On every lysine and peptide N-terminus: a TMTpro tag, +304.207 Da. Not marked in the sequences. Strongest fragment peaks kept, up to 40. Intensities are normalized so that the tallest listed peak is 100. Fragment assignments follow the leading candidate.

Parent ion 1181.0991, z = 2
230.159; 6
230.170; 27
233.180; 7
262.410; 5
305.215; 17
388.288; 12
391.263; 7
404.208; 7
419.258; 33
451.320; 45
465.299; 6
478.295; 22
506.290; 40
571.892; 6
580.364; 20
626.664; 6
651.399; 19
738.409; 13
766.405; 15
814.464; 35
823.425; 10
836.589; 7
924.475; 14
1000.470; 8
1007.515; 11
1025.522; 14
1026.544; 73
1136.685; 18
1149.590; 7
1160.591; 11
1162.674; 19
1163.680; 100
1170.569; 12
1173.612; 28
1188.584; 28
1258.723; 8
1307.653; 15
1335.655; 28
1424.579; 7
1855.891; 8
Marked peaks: y(1) 451.320; y(2) 580.364; y(3) 651.399; y(4) 814.464; y(6) 1026.544; y(7) 1173.612; b(1) 419.258; b(2) 506.290; b(4) 766.405; b(5) 823.425; b(6) 924.475; b(7) 1025.522; b(8) 1188.584; b(9) 1335.655; b(7)-H2O 1007.515; b(8)-H2O 1170.569; a(1) 391.263; a(2) 478.295; a(4) 738.409; a(8) 1160.591; a(9) 1307.653; cleaved tag 305.215
Assignment: NSPYGTTYFPDYAEK
Certainty: confident
Alternative assignments: none close
Molecular formula: C97[13C]14H159N19[15N]4O33; Calculated mass: 2360.1822 Da; Share of listed intensity explained: 66%; Protein: Omega-amidase NIT2 (Nit2, Q9JHW2); Position in protein: 46-60; Cleavage: one end was not made by the enzyme; Residues whose order the peaks leave open: P3-Y4, P10-D11

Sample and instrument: Origin (species): Mus musculus. Conditions of this sample: strain: C57BL/6J; genotype: wild type; mixed in run: ages 6, 15, 24 and 30 months. The protein sample was treated with trypsin for digestion. The peptides were measured on Orbitrap Fusion Lumos.